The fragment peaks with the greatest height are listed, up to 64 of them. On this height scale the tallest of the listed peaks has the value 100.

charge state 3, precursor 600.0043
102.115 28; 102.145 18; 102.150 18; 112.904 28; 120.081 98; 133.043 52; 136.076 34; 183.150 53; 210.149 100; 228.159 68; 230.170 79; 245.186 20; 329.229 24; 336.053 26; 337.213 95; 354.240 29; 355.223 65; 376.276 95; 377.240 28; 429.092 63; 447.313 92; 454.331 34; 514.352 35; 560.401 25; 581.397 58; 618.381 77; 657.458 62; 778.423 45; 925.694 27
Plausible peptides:
1. (tmt)-FLQC(cam)FTDPLAK(tmt) (99%)
Molecular formula: C78[13C]8H134N16[15N]2O21S
Precursor error: +0.6 ppm
Share of listed intensity explained: 46%
Backbone bonds with an ion: 7 of 10
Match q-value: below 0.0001
Observed mass: 1796.991 Da
Interpreted peaks: imm. F 120.08, imm. C(cam) 133.04, intact tag 230.17, y4++ 329.23, y1 376.28, b1 377.24, y2 447.31, y3 560.40, b3 618.38, y4 657.46, b4 778.42

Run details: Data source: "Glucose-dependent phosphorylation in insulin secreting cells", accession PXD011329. The sample material stems from Rattus norvegicus. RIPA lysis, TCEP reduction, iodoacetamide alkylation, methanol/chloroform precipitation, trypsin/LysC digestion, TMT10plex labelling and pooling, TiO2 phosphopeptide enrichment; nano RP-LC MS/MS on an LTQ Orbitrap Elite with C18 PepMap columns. Peptides were produced with trypsin as the protease. Instrument used: LTQ Orbitrap Elite.